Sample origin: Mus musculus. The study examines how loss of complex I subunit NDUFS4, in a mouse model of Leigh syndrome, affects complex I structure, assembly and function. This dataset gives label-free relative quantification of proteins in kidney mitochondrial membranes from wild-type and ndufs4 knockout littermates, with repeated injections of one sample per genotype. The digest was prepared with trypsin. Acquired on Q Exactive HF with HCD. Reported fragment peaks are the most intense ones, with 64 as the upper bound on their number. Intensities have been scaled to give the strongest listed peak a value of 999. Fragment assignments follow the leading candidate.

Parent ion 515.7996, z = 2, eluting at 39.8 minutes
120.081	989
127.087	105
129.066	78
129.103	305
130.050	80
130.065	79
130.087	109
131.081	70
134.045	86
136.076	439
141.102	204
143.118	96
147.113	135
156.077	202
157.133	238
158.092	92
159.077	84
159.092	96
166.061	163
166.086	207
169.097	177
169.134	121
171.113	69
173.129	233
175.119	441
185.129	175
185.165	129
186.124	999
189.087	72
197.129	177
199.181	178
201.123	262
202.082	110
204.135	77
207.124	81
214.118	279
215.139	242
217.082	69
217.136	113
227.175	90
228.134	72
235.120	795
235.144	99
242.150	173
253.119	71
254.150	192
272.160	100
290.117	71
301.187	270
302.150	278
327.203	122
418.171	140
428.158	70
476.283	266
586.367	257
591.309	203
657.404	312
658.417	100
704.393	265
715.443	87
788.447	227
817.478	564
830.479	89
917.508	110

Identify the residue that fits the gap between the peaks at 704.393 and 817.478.
A residue mass of 113.084, that of leucine or isoleucine (L/I), matches the observed gap of 113.085.

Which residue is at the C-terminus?
R, arginine.

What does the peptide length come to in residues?
Residue count: 9.

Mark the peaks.
- y1-NH3, 158.09
- y1, 175.12
- a2, 186.12
- b2, 214.12
- b3, 327.20
- y4, 476.28
- y5, 591.31
- y6, 704.39
- y7, 817.48

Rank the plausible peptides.
NVLLDTLSR
How sure: 99%

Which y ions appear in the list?
y1, y4, y5, y6 and y7.